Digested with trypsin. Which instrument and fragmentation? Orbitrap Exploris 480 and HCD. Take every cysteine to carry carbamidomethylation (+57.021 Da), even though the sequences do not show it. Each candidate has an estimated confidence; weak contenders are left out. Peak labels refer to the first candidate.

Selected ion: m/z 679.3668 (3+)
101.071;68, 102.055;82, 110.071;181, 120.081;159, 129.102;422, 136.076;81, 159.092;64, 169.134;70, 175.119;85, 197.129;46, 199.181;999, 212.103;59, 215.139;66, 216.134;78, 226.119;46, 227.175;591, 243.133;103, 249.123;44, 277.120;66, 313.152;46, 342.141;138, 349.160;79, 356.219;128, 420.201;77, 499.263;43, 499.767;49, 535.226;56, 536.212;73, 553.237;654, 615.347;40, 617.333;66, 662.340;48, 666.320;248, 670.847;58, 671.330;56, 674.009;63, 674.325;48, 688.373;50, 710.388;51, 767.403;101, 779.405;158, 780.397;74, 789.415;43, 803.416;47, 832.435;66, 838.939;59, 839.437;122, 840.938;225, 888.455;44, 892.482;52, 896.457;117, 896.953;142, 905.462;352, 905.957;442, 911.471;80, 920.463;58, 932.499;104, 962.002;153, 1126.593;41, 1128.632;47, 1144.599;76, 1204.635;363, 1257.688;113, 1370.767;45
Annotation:
342.141: y3 +HAD
553.237: y5 +PN
277.120: y5++
666.320: y6 +L
779.405: y7 +L
892.482: y8 +L
1204.635: y11 +PNT
710.388: y13++ +SK
767.403: y14++ +N
840.938: y15++ +F
905.462: y16++ +E
962.002: y17++ +L
227.175: b2 +IL
356.219: b3 +E
617.333: b5 +FN
1144.599: b10
1257.688: b11 +L
1370.767: b12 +L
535.226: y5-H2O
536.212: y5-NH3
896.457: y16-H2O++
896.953: y16-NH3++
1126.593: b10-H2O
199.181: a2
197.129: internal-TL-H2O
212.103: internal-PN
215.139: internal-TL
216.134: internal-SK
243.133: internal-LE
313.152: internal-PNT
349.160: internal-PNH
420.201: internal-PNHA
102.055: imm(E)
110.071: imm(H)
120.081: imm(F)
905.957: y16++ 13C
Call: ILEFNSKPNTLLLPNHAD [99%]
Molecular formula: C92H146N24O28 | Mass error: +2.3 ppm | Share of listed intensity explained: 76% | Cleavages seen: 11 of 17 | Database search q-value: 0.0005 | Termini: one end was not made by the enzyme | Order not fixed by the main ion series: S6-K7, P8-T10, P14-N15, H16-D18